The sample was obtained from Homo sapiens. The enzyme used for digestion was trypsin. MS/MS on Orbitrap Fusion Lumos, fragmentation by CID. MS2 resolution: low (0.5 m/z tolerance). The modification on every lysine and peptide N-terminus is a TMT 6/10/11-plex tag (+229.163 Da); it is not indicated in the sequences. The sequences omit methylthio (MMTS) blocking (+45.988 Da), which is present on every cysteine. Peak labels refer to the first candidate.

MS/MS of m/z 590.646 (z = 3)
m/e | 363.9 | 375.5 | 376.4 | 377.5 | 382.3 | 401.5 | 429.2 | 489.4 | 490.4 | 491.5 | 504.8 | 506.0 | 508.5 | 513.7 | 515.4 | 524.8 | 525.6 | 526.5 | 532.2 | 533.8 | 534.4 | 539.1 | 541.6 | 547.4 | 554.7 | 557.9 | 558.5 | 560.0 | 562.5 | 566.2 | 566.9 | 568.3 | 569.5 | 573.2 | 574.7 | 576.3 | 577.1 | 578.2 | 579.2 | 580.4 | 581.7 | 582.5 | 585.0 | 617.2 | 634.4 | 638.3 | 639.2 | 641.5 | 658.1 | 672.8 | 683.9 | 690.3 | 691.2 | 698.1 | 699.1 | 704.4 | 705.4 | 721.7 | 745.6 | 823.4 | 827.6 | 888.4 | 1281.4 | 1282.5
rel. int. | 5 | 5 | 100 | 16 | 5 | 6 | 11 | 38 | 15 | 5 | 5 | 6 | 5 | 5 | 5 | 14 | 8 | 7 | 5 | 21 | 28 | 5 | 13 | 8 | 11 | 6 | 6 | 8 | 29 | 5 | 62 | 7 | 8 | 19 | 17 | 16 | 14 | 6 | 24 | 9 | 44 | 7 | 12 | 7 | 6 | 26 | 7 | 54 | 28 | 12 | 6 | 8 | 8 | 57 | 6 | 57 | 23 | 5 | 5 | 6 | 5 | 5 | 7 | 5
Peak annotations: 376.4 is y1 +K, 489.4 is y2 +I, 638.3 is y3 +C, 533.8 is y7++, 704.4 is b4, 888.4 is b6 +PS, 566.9 is b8++ +DE, 1281.4 is b9 +C, 641.5 is b9++, 698.1 is b10++ +I, 524.8 is y7-H2O++, 573.2 is b3-H2O, 557.9 is b8-H2O++, 585.0 is p-H2O+++, 377.5 is y1 iso1, 490.4 is y2 iso1, 639.2 is y3 iso1, 705.4 is b4 iso1, 1282.5 is b9 iso1
Candidate sequences:
#1 VFDIPSDECIK, 0.99
Cleavages seen: 5 of 10
Source protein: Translation factor GUF1, mitochondrial (GUF1, Q8N442)
Location: 213-223